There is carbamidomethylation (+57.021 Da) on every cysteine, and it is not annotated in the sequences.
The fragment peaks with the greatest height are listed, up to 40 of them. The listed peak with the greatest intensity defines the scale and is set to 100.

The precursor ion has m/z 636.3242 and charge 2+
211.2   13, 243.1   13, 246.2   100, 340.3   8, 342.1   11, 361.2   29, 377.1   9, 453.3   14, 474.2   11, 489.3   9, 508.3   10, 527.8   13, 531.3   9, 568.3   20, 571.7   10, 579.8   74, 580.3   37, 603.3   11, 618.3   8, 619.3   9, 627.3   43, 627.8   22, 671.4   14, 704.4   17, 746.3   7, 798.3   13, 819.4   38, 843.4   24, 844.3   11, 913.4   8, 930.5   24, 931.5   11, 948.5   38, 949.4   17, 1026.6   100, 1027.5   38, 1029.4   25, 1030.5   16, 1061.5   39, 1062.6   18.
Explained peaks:
246.2	y2 +AR
361.2	y3 +D
474.2	y4 +I
603.3	y5 +E
704.4	y6 +T
819.4	y7 +D
948.5	y8 +E
1061.5	y9 +L
531.3	y9++
579.8	y10++ +P
211.2	b2 +LP
453.3	b4 +LE
568.3	b5 +D
798.3	b7 +TE
1026.6	b9 +ID
930.5	y8-H2O
627.3	p-H2O++
931.5	y8-H2O M+1
949.4	y8 M+1
1027.5	b9 M+1
1062.6	y9 M+1
Assignment: LPLEDTEIDAR
Probability correct: 99%
Other candidates: nothing close
Modifications: none
Formula: C54H90N14O21
Precursor error: -5.2 ppm
Bonds covered: 9 of 10
Protein match: Histone-binding protein RBBP4-like N-terminal domain-containing protein (AB1Y20_018546, A0AB34JQ95)
Organism: Prymnesium parvum
Neutral mass: 1270.634 Da
Order not fixed by the main ion series: A10-R11

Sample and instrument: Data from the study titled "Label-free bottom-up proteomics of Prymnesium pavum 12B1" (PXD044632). The sample was obtained from Prymnesium parvum. Sample details: strain: 12B1; material: lyophilized cell pellet; extract: tryptic peptides (urea/SDS lysate). The enzyme used for digestion was trypsin. Mass spectrometer Orbitrap Fusion, fragmentation CID. The fragment scans are low resolution (about ±0.5 m/z).